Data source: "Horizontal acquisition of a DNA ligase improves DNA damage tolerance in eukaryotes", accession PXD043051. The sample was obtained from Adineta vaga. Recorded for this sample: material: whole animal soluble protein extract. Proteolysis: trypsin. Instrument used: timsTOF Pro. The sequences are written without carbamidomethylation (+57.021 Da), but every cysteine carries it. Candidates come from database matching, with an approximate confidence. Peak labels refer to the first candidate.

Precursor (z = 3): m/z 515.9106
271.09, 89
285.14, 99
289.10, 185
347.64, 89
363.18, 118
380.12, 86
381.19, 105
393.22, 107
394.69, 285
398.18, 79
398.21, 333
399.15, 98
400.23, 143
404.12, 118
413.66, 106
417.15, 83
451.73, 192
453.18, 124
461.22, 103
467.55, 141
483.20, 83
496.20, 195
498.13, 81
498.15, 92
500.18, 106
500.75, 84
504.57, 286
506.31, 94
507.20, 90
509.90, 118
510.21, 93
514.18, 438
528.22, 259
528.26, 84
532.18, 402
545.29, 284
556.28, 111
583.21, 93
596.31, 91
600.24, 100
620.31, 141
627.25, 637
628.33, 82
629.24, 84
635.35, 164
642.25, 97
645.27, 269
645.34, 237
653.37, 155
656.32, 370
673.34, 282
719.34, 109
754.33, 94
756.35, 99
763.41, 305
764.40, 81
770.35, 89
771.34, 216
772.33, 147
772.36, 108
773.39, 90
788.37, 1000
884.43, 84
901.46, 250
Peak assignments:
- 398.21: y3
- 545.29: y4
- 673.34: y5
- 788.37: y6
- 394.69: y6++
- 901.46: y7
- 289.10: b2
- 417.15: b3
- 532.18: b4
- 645.27: b5
- 381.19: y3-NH3
- 528.26: y4-NH3
- 656.32: y5-NH3
- 770.35: y6-H2O
- 771.34: y6-NH3
- 884.43: y7-NH3
- 556.28: y9-H2O++
- 620.31: y10-H2O++
- 271.09: b2-H2O
- 399.15: b3-H2O
- 514.18: b4-H2O
- 627.25: b5-H2O
- 509.90: prec-H2O+++
- 285.14: int. FH
- 404.12: int. CQD
- 528.22: int. DQFH
Possible sequences: {"QCQDIIDQFHNK": "99%"}
Calculated mass: 1544.7042 Da; Mass error: +3.7 ppm; Intensity explained: 58%; Observed mass: 1544.710 Da